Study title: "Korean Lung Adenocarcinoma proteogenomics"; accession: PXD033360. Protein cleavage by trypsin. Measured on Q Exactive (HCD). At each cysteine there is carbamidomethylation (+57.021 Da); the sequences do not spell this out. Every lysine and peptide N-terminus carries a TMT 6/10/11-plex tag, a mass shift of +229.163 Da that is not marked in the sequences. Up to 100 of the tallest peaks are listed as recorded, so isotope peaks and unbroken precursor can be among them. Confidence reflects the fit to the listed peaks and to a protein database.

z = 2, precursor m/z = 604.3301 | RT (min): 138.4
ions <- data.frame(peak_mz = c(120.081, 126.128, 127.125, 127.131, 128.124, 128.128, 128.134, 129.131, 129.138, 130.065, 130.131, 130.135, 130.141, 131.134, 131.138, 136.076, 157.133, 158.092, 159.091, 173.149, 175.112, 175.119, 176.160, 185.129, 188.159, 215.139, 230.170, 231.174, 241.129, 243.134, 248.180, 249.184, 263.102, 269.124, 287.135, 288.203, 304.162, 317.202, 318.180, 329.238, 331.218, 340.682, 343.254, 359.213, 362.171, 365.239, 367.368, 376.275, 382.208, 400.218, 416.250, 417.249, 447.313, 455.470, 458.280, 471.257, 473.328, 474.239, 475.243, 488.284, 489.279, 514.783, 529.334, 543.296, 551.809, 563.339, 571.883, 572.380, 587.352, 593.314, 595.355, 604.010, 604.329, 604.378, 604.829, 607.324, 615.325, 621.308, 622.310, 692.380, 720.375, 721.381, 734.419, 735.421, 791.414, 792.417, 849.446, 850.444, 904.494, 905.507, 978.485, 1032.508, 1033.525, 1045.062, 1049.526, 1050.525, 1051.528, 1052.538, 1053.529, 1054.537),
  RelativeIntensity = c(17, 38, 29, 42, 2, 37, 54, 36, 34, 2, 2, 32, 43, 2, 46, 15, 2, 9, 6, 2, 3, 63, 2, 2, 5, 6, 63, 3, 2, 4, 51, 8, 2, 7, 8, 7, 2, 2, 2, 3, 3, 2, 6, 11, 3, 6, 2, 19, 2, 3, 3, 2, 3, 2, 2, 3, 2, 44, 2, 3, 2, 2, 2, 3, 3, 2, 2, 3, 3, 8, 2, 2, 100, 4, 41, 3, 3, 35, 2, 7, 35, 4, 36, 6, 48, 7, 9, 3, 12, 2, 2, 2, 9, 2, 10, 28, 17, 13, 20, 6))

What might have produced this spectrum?
* EDFVALER (very high, 99%)

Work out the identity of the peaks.
120.08 F immonium, 126.13 tag reporter, 127.13 tag reporter, 127.13 tag reporter, 128.12 tag reporter, 128.13 tag reporter, 128.13 tag reporter, 129.13 tag reporter, 129.14 tag reporter, 130.13 tag reporter, 130.14 tag reporter, 130.14 tag reporter, 131.13 tag reporter, 131.14 tag reporter, 157.13 AL-28 internal, 158.09 y1-17, 175.12 y1, 185.13 AL internal, 215.14 LE-28 internal, 230.17 tag ion, 231.17 tag ion 13C, 243.13 LE internal, 263.10 DF internal, 287.14 y2-17, 304.16 y2, 318.18 FVA internal, 331.22 a1, 359.21 b1, 362.17 DFV internal, 400.22 y3-17, 471.26 y4-17, 474.24 b2, 475.24 b2 13C, 488.28 y4, 587.35 y5, 593.31 a3, 604.33 precursor^2+, 604.83 precursor^2+ 13C, 621.31 b3, 622.31 b3 13C, 692.38 a4, 720.38 b4, 721.38 b4 13C, 734.42 y6, 735.42 y6 13C, 791.41 b5, 792.42 b5 13C, 849.45 y7, 850.44 y7 13C, 904.49 b6